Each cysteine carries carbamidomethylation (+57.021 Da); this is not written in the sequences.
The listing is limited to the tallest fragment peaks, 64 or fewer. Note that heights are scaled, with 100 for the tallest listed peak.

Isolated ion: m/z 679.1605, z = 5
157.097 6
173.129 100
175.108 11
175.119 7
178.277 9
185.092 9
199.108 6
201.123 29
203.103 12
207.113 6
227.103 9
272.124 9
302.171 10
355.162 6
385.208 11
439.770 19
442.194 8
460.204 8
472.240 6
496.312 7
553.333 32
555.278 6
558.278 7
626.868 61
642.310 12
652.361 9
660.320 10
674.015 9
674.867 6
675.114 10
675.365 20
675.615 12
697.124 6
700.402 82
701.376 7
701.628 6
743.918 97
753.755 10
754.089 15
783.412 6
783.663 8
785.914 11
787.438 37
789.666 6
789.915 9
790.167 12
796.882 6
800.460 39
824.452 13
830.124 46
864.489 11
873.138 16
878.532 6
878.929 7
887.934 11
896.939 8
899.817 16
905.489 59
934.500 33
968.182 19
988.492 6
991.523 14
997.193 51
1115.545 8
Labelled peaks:
175.12 y1 +R
878.53 y7
439.77 y7(2+)
496.31 y8(2+) +L
553.33 y9(2+) +N
626.87 y10(2+) +F
700.40 y11(2+) +F
743.92 y12(2+) +S
800.46 y13(2+) +I
864.49 y14(2+) +Q
753.76 y18(3+)
787.44 y19(3+) +T
830.12 y20(3+) +Q
873.14 y21(3+) +E
905.49 y22(3+) +P
934.50 y23(3+) +S
968.18 y24(3+) +T
997.19 y25(3+) +S
201.12 b2 +SI
302.17 b3 +T
896.94 b16(2+)
385.21 b4-H2O
472.24 b5-H2O
660.32 b7-H2O
887.93 b16-H2O(2+)
988.49 b18-NH3(2+)
173.13 a2
157.10 SP-CO internal
175.11 TT-CO internal
185.09 SP internal
199.11 PT internal
203.10 TT internal
227.10 PE internal
355.16 PEQ internal
442.19 SPEQ internal
754.09 y18(3+) iso1
Suggested sequence: SITTSTSPEQTERVFQISFFNLPTVHRIR
Chance of being right: 99%
Competing matches: -
Modified residues: none
Elemental formula: C151H239N43O46
Calculated monoisotopic mass: 3390.7684 Da
Intensity explained: 78%
Species: Saccharomyces cerevisiae
Measured neutral mass: 3390.766 Da
Order taken from the database: S1-I2, E12-F15, P23-I28

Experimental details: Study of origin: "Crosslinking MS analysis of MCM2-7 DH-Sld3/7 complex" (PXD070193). organism=Saccharomyces cerevisiae. Sample conditions: run type: fraction series; material: purified MCM2-7 double hexamer-Sld3/Sld7 protein complex; treatment: BS3 crosslinking; dose: 5 mM BS3; extract: tryptic peptides, size exclusion enriched crosslinked peptides; fraction: SEC fraction 6. The peptides come from proteins digested with trypsin. Acquisition instrument: Orbitrap Fusion Lumos.